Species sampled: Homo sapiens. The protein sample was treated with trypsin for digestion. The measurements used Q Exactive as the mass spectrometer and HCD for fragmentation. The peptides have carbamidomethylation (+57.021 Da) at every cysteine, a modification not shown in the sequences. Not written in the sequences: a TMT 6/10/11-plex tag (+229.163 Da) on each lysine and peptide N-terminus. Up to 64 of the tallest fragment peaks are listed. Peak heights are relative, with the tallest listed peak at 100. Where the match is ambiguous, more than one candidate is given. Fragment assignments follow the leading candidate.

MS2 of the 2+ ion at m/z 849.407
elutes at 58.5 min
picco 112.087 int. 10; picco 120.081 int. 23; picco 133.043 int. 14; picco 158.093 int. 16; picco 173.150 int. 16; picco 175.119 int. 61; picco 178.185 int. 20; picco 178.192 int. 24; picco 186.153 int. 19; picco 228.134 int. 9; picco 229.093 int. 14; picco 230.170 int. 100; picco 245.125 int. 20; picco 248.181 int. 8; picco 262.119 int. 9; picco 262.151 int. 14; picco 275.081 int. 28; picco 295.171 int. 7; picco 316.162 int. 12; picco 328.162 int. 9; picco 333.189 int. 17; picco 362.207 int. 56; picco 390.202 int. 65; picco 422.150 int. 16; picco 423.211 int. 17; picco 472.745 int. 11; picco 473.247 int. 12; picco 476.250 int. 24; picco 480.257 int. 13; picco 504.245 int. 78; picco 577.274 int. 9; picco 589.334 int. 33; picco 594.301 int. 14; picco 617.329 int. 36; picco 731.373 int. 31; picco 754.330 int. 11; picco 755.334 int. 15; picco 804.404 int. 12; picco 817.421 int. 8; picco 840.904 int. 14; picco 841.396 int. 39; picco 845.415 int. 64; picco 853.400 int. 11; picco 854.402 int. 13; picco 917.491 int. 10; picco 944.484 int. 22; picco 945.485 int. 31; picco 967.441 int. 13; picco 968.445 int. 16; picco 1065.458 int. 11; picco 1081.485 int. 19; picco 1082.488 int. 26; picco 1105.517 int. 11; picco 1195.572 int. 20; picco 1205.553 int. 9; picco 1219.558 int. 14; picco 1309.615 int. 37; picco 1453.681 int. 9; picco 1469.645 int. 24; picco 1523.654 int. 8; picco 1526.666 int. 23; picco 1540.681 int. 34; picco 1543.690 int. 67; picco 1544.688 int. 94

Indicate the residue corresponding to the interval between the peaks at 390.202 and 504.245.
Here the gap is 114.043, a match for asparagine (N) with its residue mass of 114.043.

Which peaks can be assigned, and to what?
y1 at 175.119; y2 at 262.151; y3 at 333.189; y4 at 480.257; y5 at 594.301; y6 at 754.330; y7 at 853.400; y8 at 967.441; y9 at 1081.485; b1 at 390.202; b2 at 504.245; b3 at 617.329; b4 at 731.373; b5 at 845.415; b6 at 944.484; y1-NH3 at 158.093; y2-NH3 at 245.125; y3-NH3 at 316.162; y5-NH3 at 577.274; a1 at 362.207; a2 at 476.250; a3 at 589.334; a5 at 817.421; internal NI at 228.134; internal NN at 229.093; internal NF at 262.119; internal CN at 275.081; internal NNV at 328.162; internal CNF at 422.150; imm R-NH3 at 112.087; imm F at 120.081; imm C(cam) at 133.043; intact tag at 230.170

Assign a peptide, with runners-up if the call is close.
#1 CNINNVCNFASR - 0.99

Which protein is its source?
Collagen alpha-1(IV) chain (COL4A1, P02462), residues 1505 to 1516; the same sequence is also encoded elsewhere (other genes: 1).

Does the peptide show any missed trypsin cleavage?
Missed sites: 0.

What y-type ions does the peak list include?
y1, y2, y3, y4, y5, y6, y7, y8 and y9.